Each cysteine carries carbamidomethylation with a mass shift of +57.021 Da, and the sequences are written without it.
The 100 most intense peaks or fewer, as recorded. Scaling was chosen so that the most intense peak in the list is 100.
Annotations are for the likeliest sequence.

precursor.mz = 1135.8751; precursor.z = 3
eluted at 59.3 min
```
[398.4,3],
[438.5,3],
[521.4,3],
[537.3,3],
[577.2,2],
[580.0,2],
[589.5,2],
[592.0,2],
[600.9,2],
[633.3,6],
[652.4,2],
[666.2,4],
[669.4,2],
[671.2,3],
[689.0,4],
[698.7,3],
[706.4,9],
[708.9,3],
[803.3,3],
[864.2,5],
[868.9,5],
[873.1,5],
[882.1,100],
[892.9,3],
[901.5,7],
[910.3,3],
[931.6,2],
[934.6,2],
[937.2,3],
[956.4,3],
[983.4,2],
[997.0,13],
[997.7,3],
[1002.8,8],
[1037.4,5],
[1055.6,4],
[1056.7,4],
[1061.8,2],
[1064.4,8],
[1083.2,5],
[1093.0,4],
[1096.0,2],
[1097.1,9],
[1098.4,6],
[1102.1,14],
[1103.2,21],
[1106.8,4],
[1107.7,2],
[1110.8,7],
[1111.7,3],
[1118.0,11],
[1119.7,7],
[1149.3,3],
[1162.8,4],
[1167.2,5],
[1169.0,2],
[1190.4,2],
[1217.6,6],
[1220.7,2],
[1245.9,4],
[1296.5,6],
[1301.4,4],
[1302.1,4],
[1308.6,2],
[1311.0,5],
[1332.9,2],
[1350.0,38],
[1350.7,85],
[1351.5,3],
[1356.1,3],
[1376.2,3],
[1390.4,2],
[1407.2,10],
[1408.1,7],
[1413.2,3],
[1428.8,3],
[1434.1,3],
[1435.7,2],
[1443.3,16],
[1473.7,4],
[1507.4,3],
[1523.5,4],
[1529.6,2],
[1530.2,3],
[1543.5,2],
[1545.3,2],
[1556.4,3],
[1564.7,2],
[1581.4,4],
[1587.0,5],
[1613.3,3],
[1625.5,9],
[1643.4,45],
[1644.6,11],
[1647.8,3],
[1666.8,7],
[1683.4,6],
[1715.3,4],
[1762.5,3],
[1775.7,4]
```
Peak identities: 1350.7 is y24++; 1443.3 is y26++; 706.4 is b6; 1056.7 is y19++; 1055.6 is y9; 803.3 is b7
Match: CCAEANPPACYGTVLAEFQ[Deamidated]PLVEEPKNLVK (60%)
Observed mass: 3404.603 Da

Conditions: Source species: Mus musculus. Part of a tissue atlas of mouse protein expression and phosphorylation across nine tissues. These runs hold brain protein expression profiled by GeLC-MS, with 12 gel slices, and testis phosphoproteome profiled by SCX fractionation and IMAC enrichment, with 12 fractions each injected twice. Digest: trypsin. MS/MS on LTQ Orbitrap, fragmentation by CID. Fragment m/z values are accurate only to about 0.5.